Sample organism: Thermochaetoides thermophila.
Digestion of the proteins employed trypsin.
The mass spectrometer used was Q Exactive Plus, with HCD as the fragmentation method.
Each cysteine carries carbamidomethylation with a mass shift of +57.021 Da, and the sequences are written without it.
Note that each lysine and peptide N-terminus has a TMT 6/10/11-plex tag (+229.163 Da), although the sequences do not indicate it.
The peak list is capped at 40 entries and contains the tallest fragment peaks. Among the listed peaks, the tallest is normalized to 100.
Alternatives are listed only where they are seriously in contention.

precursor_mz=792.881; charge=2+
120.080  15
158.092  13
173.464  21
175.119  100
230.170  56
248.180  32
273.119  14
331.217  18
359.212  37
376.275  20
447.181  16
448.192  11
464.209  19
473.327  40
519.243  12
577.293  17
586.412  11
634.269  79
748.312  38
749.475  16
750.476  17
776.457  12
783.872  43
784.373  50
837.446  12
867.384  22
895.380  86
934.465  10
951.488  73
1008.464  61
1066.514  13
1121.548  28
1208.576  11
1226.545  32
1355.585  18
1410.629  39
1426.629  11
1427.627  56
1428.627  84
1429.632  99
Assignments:
175.119: y1
464.209: y4
577.293: y5
837.446: y7
951.488: y8
1066.514: y9
1226.545: y10
359.212: b1
519.243: b2
634.269: b3
748.312: b4
895.380: b5
1008.464: b6
1121.548: b7
1208.576: b8
1410.629: b10
158.092: y1-NH3
273.119: y2-NH3
447.181: y4-NH3
934.465: y8-NH3
331.217: a1
867.384: a5
783.872: p-H2O(2+)
784.373: p-NH3(2+)
120.080: imm(F)
230.170: intact tag
Candidate: ECDNFILSSDR (0.99)
Mods: only the fixed ones
Molecular formula: C63[13C]4H106N17[15N]O24S
Explained intensity: 67%
Cleavages seen: 9 of 10
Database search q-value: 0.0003
Observed mass: 1583.747 Da
Stretches of unproven order: S9-D10